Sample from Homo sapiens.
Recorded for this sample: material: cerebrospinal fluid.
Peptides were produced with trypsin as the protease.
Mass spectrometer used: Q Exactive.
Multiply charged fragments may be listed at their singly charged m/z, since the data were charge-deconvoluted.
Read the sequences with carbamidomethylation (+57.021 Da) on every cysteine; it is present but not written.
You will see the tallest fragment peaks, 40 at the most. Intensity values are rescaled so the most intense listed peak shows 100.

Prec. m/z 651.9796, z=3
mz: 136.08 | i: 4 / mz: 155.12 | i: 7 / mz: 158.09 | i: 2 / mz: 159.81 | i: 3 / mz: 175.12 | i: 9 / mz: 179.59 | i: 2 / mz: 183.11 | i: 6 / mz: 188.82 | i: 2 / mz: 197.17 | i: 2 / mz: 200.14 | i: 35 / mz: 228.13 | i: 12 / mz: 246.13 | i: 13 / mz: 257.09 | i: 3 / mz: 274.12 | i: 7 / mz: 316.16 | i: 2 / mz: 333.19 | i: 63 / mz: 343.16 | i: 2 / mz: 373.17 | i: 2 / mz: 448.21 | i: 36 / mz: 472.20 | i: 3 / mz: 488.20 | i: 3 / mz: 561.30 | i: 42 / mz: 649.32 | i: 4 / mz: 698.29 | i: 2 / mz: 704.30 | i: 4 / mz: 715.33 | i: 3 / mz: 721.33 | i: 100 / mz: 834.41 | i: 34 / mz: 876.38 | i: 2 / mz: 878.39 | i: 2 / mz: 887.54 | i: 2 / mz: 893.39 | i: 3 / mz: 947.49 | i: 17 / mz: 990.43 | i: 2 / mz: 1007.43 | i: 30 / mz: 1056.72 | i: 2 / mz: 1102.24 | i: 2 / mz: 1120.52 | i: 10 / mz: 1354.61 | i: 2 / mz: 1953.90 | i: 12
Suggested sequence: NLN(+0.98)EKDYELLCLDGTR
Probability: 95%
Competing matches: none
Chemical formula: C82H132N22O31S
Calculated monoisotopic mass: 1952.9150 Da
Share of listed intensity explained: 89%
Bonds covered: 12 of 15
Protein: Serotransferrin (TF, P02787)
Protein positions: 572-587
Organism: Homo sapiens
Residues the ladder does not order: N1-L2, K5-D6, G14-T15
Fragment matches:
Imm-Y	136.08
y1-17	158.09
y1	175.12
a2	200.14
b2	228.13
internal-LC-28	246.13
internal-LC	274.12
y3-17	316.16
y3	333.19
b3	343.16
internal-N(+0.98)EK	373.17
y4	448.21
b4	472.20
internal-N(+0.98)EKD	488.20
y5	561.30
b6-17	698.29
y6-17	704.30
b6	715.33
y6	721.33
y7	834.41
b7	878.39
y8	947.49
b8	1007.43
b9	1120.52